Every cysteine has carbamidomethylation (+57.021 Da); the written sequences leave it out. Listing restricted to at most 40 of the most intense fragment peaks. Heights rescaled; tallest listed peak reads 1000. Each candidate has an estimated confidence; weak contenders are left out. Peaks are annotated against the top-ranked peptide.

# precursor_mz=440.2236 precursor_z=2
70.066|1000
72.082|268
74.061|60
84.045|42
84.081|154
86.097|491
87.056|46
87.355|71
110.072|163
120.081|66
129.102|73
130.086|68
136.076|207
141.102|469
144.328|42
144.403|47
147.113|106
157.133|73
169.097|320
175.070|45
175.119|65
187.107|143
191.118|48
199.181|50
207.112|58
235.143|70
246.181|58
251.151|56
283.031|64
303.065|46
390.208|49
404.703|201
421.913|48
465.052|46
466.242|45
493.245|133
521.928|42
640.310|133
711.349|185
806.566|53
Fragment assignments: 147.113 -> y1 +K, 246.181 -> y2 +V, 493.245 -> y4 +SC, 640.310 -> y5 +F, 711.349 -> y6 +A, 404.703 -> y7++ +P, 169.097 -> b2 +AP, 129.102 -> y1-H2O, 130.086 -> y1-NH3, 141.102 -> a2, 70.066 -> immonium P, 72.082 -> immonium V, 84.081 -> immonium K-NH3, 120.081 -> immonium F
Proposed peptide: APAFSCVK [secure]
Mods: only the fixed ones
Mass error: +0.7 ppm
Explained intensity: 60%
Measured neutral mass: 878.433 Da

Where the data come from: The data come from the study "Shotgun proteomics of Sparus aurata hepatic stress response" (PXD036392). Sample origin: Sparus aurata. The sample: material: liver; trial: net handling; time: 45 days. The protease here was trypsin. The instrument was Q Exactive.